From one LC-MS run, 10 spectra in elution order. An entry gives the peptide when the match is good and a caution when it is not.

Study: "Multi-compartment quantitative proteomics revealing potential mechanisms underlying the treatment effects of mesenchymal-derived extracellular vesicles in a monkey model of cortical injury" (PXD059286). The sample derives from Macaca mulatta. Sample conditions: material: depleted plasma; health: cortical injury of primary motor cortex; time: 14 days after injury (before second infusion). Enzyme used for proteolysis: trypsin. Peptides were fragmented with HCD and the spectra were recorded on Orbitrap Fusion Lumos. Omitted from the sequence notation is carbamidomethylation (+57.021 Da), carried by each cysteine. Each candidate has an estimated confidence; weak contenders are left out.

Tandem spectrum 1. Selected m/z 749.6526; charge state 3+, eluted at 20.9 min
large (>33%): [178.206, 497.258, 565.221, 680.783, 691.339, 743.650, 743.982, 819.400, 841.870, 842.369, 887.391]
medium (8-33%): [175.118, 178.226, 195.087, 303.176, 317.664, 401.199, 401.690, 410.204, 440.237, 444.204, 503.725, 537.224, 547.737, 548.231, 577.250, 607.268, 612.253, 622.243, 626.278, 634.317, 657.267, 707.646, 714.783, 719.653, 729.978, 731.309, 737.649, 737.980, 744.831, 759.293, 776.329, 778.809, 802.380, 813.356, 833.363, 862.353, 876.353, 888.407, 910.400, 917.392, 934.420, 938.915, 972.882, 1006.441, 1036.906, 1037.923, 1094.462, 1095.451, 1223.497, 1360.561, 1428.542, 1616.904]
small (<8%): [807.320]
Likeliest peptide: CN(-17.03)LGHGHKHECDQGHGHQR - 75%
Measured neutral mass: 2245.936 Da
Ion assignments: y1 175.118; GH internal 195.087; y2 303.176; y5^2+ 317.664; y7-NH3^2+ 401.690; y7^2+ 410.204; y3 440.237; b8^2+ 444.204; y4 497.258; b9-H2O^2+ 503.725; a5 537.224; y9^2+ 547.737; b5 565.221; b10^2+ 577.250; y10^2+ 612.253; b6 622.243; y16^3+ 626.278; y5 634.317; b11^2+ 657.267; y11^2+ 680.783; y6 691.339; b12^2+ 714.783; a7 731.309; precursor-H2O^3+ 743.650; precursor-NH3^3+ 743.982; y12^2+ 744.831; b7 759.293; b13^2+ 778.809; y7-NH3 802.380; b14^2+ 807.320; y13^2+ 813.356; y7 819.400; y14-NH3^2+ 833.363; y14^2+ 841.870; y14^2+ M+1 842.369; b8 887.391; y15^2+ 910.400; y8-NH3 917.392; y8 934.420; y16^2+ 938.915; b17^2+ 972.882; b9-H2O 1006.441; b18^2+ 1036.906; y9 1094.462; y10 1223.497; y11 1360.561; b12 1428.542

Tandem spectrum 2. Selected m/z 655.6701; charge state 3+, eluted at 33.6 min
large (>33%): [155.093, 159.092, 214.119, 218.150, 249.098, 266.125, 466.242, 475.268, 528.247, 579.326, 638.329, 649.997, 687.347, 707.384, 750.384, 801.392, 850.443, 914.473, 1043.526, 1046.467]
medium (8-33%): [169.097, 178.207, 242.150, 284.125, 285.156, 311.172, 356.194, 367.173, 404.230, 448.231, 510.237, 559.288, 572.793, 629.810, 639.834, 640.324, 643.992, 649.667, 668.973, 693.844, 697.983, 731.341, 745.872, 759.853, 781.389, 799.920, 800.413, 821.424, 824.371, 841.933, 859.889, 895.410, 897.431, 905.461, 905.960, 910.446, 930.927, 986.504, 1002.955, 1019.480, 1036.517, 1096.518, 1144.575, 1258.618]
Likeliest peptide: HQTVLQNTGGKNPDAWAK - 75%
Measured neutral mass: 1963.988 Da
Ion assignments: imm(W) 159.092; y2 218.150; LQ internal 242.150; b2-NH3 249.098; b2 266.125; PDA internal 284.125; LQN internal 356.194; b3 367.173; y3 404.230; b4-H2O 448.231; b4 466.242; y4 475.268; y11^2+ 572.793; b5 579.326; y12^2+ 629.810; b12^2+ 639.834; precursor-H2O^3+ 649.667; precursor-NH3^3+ 649.997; y6 687.347; y13^2+ 693.844; b6 707.384; b14^2+ 745.872; y14^2+ 750.384; b15^2+ 781.389; y15^2+ 799.920; y7 801.392; b7 821.424; y16-NH3^2+ 841.933; y16^2+ 850.443; y17-NH3^2+ 905.960; y17^2+ 914.473; y9 986.504; b10 1036.517; y10 1043.526; y11 1144.575; y12 1258.618

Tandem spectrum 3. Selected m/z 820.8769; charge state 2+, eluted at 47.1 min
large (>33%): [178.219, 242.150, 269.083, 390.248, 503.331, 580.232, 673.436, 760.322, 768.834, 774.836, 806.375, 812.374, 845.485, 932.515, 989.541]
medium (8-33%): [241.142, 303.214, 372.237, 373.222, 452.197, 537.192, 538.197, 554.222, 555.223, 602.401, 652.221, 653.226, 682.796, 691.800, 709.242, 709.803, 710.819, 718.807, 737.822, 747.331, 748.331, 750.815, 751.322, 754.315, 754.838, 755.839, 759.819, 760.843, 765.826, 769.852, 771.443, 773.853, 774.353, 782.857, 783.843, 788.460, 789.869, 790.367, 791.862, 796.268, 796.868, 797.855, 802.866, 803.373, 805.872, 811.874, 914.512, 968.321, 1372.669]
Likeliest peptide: IQIEDGSGDAVLSRK with an iron(III) ion in place of three protons (+52.911 Da); the site is not settled - 90%
Measured neutral mass: 1639.739 Da
Ion assignments: b2 242.150; y2 303.214; y3-H2O 372.237; y3-NH3 373.222; y3 390.248; y4 503.331; b4 537.192; y5 602.401; b5 652.221; y6 673.436; y13-NH3^2+ 691.800; b6 709.242; y7-NH3 771.443; y7 788.460; b7 796.268; precursor-H2O^2+ 811.874; precursor-NH3^2+ 812.374; y8 845.485; y9-H2O 914.512; y9 932.515; b9 968.321; y10 989.541

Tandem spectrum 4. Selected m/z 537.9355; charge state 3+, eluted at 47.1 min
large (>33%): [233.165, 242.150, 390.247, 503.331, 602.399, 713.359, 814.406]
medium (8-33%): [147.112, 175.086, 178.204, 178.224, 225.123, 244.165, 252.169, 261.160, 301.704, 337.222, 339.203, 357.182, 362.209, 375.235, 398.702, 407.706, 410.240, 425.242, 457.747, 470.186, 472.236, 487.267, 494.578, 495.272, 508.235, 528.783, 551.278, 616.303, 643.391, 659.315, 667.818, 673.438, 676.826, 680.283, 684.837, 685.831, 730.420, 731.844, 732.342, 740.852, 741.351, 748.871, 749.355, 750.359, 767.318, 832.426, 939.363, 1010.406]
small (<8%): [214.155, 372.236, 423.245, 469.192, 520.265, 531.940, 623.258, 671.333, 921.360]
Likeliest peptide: IQIEDGSGDAVLSRK with an aluminium ion in place of three protons (+23.958 Da) (unlocalised) - 90%
Measured neutral mass: 1610.785 Da
Ion assignments: y1 147.112; a2 214.155; b2-NH3 225.123; b2 242.150; y4^2+ 252.169; y5^2+ 301.704; y6^2+ 337.222; y3-H2O 372.236; y3 390.247; y8^2+ 423.245; y10^2+ 495.272; y4 503.331; b4 508.235; precursor-H2O^3+ 531.940; y5 602.399; b5 623.258; y6 673.438; y13-H2O^2+ 676.826; b6 680.283; y13^2+ 685.831; y14-H2O^2+ 740.852; y14-NH3^2+ 741.351; b7 767.318; b9-H2O 921.360; b9 939.363; b10 1010.406

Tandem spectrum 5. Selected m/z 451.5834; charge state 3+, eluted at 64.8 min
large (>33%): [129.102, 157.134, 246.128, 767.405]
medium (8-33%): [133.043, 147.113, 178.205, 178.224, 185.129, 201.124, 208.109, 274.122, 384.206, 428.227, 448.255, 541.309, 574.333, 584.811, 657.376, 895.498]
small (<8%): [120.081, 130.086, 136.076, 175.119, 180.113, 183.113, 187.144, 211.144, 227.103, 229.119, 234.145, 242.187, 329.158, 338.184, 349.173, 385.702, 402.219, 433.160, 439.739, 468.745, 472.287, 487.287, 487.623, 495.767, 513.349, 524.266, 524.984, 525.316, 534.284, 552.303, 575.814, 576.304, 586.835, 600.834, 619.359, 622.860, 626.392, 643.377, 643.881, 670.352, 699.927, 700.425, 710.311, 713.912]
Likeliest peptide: ALCLKPELVN(-17.03)GR - 35%; ALCLKPEIVN(-17.03)GR - 35%
Measured neutral mass: 1351.728 Da
Ion assignments under the best match: imm(C(cam)) 133.043; a2 157.134; y1 175.119; b2 185.129; PE internal 227.103; LK internal 242.187; LC-CO internal 246.128; LC internal 274.122; y3 329.158; y7^2+ 384.206; CLK internal 402.219; y4 428.227; y8-NH3^2+ 439.739; y8^2+ 448.255; y5 541.309; b10-H2O^2+ 552.303; y10-NH3^2+ 576.304; y10^2+ 584.811; y6 670.352; y7 767.405; y8 895.498

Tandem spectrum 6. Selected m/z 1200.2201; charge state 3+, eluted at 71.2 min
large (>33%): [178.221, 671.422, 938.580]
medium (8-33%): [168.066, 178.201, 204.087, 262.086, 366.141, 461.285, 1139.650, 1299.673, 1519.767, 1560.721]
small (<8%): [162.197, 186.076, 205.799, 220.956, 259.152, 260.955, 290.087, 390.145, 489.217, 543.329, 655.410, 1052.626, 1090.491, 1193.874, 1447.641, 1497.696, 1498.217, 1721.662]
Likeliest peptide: TCQVN(+0.98)GRWSGQTAICDNGAGYCSNPGIPIGTRK isolated at M+2 - 80%; TCQVNGRWSGQ(+0.98)TAICDNGAGYCSNPGIPIGTRK isolated at M+2 - 5%
Measured neutral mass: 3597.638 Da (M+2 peak)
Ion assignments under the best match: b2 262.086; b3 390.145; y4 461.285; b4 489.217; y6 671.422; y9 938.580; y10 1052.626; b9 1090.491; y11 1139.650; precursor-NH3^3+ 1193.874; y12 1299.673; b13 1447.641; y14 1519.767; b14 1560.721

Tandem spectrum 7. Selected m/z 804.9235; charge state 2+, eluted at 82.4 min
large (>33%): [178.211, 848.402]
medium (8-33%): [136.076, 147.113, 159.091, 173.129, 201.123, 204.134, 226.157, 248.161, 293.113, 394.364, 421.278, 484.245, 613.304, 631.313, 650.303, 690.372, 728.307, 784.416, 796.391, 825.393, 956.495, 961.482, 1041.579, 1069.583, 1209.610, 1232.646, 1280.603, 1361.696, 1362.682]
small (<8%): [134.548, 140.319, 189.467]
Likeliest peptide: RPW(+31.99)NVASLIYETK - 35%
Measured neutral mass: 1607.832 Da
Ion assignments: imm(Y) 136.076; y1 147.113; imm(W) 159.091; y2 248.161; b8 956.495; b9 1069.583; b10 1232.646; b11 1361.696

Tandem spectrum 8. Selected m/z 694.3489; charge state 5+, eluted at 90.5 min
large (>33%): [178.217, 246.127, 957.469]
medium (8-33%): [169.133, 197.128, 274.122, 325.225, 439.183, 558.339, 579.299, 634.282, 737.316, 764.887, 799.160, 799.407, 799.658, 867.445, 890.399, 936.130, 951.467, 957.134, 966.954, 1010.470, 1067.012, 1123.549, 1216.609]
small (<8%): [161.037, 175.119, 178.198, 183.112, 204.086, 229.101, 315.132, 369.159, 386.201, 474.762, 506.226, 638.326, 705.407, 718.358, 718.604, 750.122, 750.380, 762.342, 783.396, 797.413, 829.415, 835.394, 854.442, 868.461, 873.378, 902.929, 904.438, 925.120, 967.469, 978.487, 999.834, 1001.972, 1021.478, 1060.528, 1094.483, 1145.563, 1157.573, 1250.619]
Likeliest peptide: CLPVKPPEN(+0.98)GKIISGAM(+15.99)EPDREYYFGQVVR isolated at M+1 - 90%
Molecular formula: C154H240N40O47S2 | Explained intensity: 48% | Protein's organism: Macaca mulatta | Measured neutral mass: 3466.708 Da (M+1 peak)
Ion assignments: y1 175.119; a2 246.127; b2 274.122; PVK internal 325.225; PPEN(+0.98) internal 439.183; y5 558.339; y6 705.407; y12^2+ 764.887; y13^2+ 829.415; y7 868.461; y14^2+ 902.929; y25^3+ 957.134; y25^3+ M+1 957.469; y16^2+ 966.954; y26^3+ 999.834; y17^2+ 1010.470; y18^2+ 1067.012; y19^2+ 1123.549; b21-NH3^2+ 1145.563

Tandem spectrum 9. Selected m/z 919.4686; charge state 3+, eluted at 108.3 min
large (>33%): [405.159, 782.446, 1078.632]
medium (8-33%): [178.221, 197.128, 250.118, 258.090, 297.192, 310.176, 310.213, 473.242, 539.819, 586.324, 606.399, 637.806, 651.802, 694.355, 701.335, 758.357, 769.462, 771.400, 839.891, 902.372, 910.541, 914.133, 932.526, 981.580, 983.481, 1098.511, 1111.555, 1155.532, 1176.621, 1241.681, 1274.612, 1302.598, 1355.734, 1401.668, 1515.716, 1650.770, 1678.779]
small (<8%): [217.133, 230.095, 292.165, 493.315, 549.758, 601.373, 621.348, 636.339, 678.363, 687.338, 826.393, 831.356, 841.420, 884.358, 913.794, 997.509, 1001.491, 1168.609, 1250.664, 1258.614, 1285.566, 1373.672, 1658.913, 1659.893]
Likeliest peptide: CPFPLRPDN(+0.98)GFVNYPAKPVLYYK - 99%
Molecular formula: C132H190N30O33S | Explained intensity: 80% | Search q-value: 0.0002 | Measured neutral mass: 2755.384 Da
Ion assignments: PV internal 197.128; a2 230.095; b2 258.090; y2-H2O 292.165; PAK internal 297.192; y2 310.176; PVL internal 310.213; b3 405.159; y3 473.242; PAKPV internal 493.315; y9^2+ 539.819; b9^2+ 549.758; y4 586.324; PAKPVL internal 606.399; y10^2+ 621.348; PVLYY internal 636.339; b11^2+ 651.802; y11^2+ 678.363; PLRPDN(+0.98) internal 694.355; b12^2+ 701.335; b13^2+ 758.357; b6 771.400; y6 782.446; b14^2+ 839.891; y7 910.541; precursor-NH3^3+ 913.794; precursor-NH3^3+ M+1 914.133; y8 981.580; b8 983.481; y9 1078.632; b9 1098.511; b10 1155.532; y20^2+ 1176.621; y10 1241.681; b11-NH3 1285.566; b11 1302.598; y11 1355.734; a12 1373.672; b12 1401.668; b13 1515.716; a14 1650.770; y14 1658.913; b14 1678.779

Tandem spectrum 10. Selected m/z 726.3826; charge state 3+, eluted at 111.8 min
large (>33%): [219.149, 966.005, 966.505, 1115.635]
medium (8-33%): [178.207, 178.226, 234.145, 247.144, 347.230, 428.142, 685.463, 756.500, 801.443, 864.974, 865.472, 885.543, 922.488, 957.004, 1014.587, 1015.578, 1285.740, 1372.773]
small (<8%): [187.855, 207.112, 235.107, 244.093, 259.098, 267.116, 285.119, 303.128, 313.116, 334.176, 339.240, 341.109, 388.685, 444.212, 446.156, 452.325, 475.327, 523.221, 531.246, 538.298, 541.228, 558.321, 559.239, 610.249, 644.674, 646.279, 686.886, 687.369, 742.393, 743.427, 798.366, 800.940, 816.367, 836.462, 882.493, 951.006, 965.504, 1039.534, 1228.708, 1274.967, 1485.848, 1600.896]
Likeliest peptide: VFSN(+0.98)GADLSGITEEAPLKLSK - 98%
Molecular formula: C96H157N23O34 | Explained intensity: 76% | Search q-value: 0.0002 | Measured neutral mass: 2176.126 Da
Ion assignments: FS-CO internal 207.112; a2 219.149; y2 234.145; FS internal 235.107; N(+0.98)GA internal 244.093; b2 247.144; b3 334.176; PLK internal 339.240; y3 347.230; PLKL internal 452.325; y4 475.327; y10^2+ 558.321; y6 685.463; y13^2+ 686.886; y14^2+ 743.427; y7 756.500; y15^2+ 800.940; y15^2+ M+1 801.443; y16^2+ 836.462; y17^2+ 864.974; y17^2+ M+1 865.472; y8 885.543; y18^2+ 922.488; y19-H2O^2+ 957.004; y19^2+ 966.005; y19^2+ M+1 966.505; y9 1014.587; y20^2+ 1039.534; y10 1115.635; y11 1228.708; y12 1285.740; y13 1372.773; y14 1485.848; y15 1600.896